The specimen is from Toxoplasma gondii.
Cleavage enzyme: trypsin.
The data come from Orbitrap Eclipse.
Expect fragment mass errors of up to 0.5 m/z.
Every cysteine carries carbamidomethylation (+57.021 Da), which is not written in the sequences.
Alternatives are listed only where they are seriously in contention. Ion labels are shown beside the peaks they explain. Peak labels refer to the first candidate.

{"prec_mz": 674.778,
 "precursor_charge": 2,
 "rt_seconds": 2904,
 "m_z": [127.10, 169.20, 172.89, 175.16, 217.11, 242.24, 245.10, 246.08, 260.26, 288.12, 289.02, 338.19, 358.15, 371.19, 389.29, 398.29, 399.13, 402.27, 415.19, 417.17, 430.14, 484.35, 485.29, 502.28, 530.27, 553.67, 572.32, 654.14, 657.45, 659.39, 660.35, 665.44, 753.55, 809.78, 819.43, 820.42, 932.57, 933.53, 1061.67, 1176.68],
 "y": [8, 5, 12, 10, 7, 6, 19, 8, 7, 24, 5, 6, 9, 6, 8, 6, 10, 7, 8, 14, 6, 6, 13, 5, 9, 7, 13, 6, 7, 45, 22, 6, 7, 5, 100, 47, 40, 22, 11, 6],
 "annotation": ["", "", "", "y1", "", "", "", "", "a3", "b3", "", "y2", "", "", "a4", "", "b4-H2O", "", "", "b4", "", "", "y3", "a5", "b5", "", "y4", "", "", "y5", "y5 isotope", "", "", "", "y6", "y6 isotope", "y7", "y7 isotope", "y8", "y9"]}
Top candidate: GDDELCSSFYR
Posterior probability: 99%
Modifications: only the fixed ones
Calculated mass: 1347.5401 Da
Share of listed intensity explained: 73%
Cleavages seen: 9 of 10
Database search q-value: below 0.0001
Protein match: Uncharacterized protein (TGME49_291880, S8EXB5)
Precursor neutral mass: 1347.541 Da
Order taken from the database: G1-D2